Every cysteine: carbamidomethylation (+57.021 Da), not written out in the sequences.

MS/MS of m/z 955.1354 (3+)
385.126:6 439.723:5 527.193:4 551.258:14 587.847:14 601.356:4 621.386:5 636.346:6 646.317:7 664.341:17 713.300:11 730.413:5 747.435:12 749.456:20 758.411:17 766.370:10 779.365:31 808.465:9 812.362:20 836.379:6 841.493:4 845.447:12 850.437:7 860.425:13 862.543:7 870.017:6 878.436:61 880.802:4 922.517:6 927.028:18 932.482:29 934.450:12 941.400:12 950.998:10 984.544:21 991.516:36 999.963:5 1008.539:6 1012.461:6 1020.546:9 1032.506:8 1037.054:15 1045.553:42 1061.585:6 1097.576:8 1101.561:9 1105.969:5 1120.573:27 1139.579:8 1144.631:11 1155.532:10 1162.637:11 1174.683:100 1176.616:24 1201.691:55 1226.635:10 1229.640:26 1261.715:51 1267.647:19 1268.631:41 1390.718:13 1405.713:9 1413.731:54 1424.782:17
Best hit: APN[+0.9840]GDAWVEANGQQYSPSQIGAFILTK [fair, 80%]
Neutral mass: 2862.384 Da
Peak annotations: y11^2 587.847, y7 749.456, b8 812.362, y8 862.543, b9 941.400, y11 1174.683, y12 1261.715, y13 1424.782

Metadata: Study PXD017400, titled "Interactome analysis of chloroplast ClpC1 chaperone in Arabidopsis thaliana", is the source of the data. This sample is of Arabidopsis thaliana origin. Recorded for this sample: material: rosette leaf, StrepTactin affinity eluate. Proteolytic enzyme: trypsin. Spectra from Q Exactive.